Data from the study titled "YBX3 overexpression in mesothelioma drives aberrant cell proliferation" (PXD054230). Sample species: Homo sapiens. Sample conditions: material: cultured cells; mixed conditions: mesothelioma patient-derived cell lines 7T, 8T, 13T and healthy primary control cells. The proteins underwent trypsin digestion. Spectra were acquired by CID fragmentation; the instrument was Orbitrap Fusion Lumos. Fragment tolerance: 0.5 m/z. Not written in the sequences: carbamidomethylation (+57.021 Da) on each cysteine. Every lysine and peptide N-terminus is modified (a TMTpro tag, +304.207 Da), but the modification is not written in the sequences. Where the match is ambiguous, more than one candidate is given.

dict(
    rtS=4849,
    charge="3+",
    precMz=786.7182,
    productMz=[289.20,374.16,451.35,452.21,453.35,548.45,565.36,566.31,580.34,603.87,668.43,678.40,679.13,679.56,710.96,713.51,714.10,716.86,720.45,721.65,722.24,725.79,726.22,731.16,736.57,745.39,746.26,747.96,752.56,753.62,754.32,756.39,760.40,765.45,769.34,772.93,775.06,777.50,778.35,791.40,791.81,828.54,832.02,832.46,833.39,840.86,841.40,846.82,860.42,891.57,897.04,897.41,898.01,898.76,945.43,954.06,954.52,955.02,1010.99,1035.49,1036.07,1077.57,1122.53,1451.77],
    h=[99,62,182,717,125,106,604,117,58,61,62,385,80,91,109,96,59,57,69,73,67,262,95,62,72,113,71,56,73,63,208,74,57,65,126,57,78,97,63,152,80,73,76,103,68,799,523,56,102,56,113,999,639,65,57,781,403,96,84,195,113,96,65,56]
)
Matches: {"QDATLDEEEDMVIIYNR": "secure, 99%"}
Modifications: only the fixed ones; Chemical formula: C94[13C]7H161N23[15N]2O37S; Intensity explained: 56%; Bond coverage: 10 of 16; Measured neutral mass: 2357.133 Da
Peak labels: 289.20 y_2+, 452.21 y_3+, 453.35 y_3+ isotope, 565.36 y_4+, 566.31 y_4+ isotope, 603.87 b_8++, 668.43 b_9++, 678.40 y_5+, 716.86 b_10-H2O++, 720.45 b_4+, 725.79 b_10++, 760.40 y_6-NH3+, 777.50 y_6+, 778.35 y_6+ isotope, 791.40 b_11++, 832.02 b_12-H2O++, 840.86 b_12++, 891.57 y_7-NH3+, 897.04 y_15-H2O++, 897.41 b_13++, 954.06 b_14++, 1035.49 b_15++, 1077.57 b_7+